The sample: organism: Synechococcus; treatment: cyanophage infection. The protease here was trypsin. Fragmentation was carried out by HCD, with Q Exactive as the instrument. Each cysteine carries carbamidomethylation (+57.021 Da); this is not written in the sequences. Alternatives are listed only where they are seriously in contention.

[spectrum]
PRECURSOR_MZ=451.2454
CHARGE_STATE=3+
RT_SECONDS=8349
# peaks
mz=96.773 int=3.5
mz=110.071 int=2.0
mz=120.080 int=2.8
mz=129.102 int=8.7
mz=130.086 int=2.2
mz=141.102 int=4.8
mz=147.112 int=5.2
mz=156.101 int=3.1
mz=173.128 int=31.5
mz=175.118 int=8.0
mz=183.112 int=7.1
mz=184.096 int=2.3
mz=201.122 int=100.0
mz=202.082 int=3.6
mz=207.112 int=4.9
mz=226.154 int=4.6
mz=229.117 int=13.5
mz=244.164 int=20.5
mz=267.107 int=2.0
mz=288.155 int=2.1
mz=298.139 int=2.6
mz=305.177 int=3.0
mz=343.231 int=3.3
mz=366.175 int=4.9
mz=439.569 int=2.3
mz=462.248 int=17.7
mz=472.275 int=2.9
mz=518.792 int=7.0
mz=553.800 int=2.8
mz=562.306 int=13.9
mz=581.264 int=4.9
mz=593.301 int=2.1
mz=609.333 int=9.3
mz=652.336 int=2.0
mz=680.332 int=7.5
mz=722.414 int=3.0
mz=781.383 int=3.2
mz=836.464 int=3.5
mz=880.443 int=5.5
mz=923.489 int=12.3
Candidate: DLSLSNIHEVPK - almost certain, 99%
Chemical formula: C59H98N16O20 | Calculated mass: 1350.7143 Da | Mass error: +0.0 ppm | Backbone bonds with an ion: 10 of 11 | Order not shown by the fragments: D1-L2
Labelled peaks: 110.071 (imm(H)), 129.102 (y1-H2O), 130.086 (y1-NH3), 147.112 (y1), 201.122 (a2), 202.082 (int. SN), 226.154 (y2-H2O), 229.117 (b2), 244.164 (y2), 267.107 (int. HE), 288.155 (a3), 298.139 (b3-H2O), 343.231 (y3), 366.175 (int. HEV), 462.248 (y8++), 472.275 (y4), 518.792 (y9++), 562.306 (y10++), 609.333 (y5), 722.414 (y6), 836.464 (y7), 880.443 (b8), 923.489 (y8)